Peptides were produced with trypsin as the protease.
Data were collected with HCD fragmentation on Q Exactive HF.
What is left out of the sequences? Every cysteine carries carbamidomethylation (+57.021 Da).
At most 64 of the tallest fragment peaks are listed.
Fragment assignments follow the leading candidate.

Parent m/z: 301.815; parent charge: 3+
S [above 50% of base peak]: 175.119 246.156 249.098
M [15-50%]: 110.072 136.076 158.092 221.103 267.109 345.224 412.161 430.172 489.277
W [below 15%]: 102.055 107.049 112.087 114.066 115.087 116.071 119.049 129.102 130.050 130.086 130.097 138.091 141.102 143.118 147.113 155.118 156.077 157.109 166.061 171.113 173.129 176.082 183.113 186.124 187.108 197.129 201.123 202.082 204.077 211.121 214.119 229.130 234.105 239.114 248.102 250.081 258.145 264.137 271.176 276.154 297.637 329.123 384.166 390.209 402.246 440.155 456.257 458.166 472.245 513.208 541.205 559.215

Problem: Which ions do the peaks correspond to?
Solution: a1 (102.055), imm(H) (110.072), imm(R-NH3) (112.087), imm(Y) (136.076), internal VA-CO (143.118), y1-H2O (157.109), y1-NH3 (158.092), internal VA (171.113), y1 (175.119), y2-NH3 (229.130), a2 (239.114), y2 (246.156), b2-H2O (249.098), b2 (267.109), y3 (345.224), b3-H2O (412.161), b3 (430.172), y4-H2O (456.257), b4-H2O (541.205), b4 (559.215)

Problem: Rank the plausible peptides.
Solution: {"EHYEVAR": "confident, 99%"}